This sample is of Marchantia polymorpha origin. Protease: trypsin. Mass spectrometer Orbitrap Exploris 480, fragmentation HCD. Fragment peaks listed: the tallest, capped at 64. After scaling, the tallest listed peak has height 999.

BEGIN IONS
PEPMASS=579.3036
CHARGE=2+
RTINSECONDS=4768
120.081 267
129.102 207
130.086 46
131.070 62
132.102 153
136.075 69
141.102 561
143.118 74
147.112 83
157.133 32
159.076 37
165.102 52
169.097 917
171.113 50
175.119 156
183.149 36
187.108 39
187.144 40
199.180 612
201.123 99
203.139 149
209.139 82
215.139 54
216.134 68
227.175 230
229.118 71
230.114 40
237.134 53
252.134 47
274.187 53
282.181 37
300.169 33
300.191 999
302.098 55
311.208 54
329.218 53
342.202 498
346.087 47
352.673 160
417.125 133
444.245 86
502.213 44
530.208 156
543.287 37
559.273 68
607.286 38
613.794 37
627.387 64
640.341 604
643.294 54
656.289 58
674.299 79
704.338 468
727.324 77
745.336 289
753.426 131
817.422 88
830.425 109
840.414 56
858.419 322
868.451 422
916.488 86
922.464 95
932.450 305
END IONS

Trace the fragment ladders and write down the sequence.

For precursor m/z 579.3036 and charge 2+: neutral mass 1156.593 Da.

y series, C-terminal end first, starting from the mass of water plus a proton (19.018):
y1 132.102: +113.084 = L/I
y2 203.139: +71.037 = A
y3 300.191: +97.052 = P
Last y ion to whole peptide (MH+): 857.41 = an unresolved gap

Start at 1.007 (a proton) and follow the b series from the N-terminus:
b2 216.134: +215.127 = a gap that could be K + S
b3 329.218: +113.084 = L/I
b4 444.245: +115.027 = D
b5 559.273: +115.028 = D
b6 674.299: +115.026 = D
b7 745.336: +71.037 = A
b8 858.419: +113.083 = L/I
How far from the last b ion to MH+ minus water? 281.17 = an unresolved gap

From these steps alone: [gap 215.127]LDDDALPAL. Mass does not tell L from I, so L stands for either.

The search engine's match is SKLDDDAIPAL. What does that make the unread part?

The gap of 215.127 is SK, calculated 215.127.
Its calculated mass is 1156.598 Da, and the precursor gives 1156.593.

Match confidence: near certain
Annotation: 132.102 y1+ | 203.139 y2+ | 216.134 b2+ | 282.181 y3-H2O+ | 300.191 y3+ | 302.098 int. DDA | 311.208 b3-H2O+ | 329.218 b3+ | 346.087 int. DDD | 417.125 int. DDDA | 444.245 b4+ | 559.273 b5+ | 656.289 b6-H2O+ | 674.299 b6+ | 727.324 b7-H2O+ | 745.336 b7+ | 830.425 a8+ | 840.414 b8-H2O+ | 858.419 b8+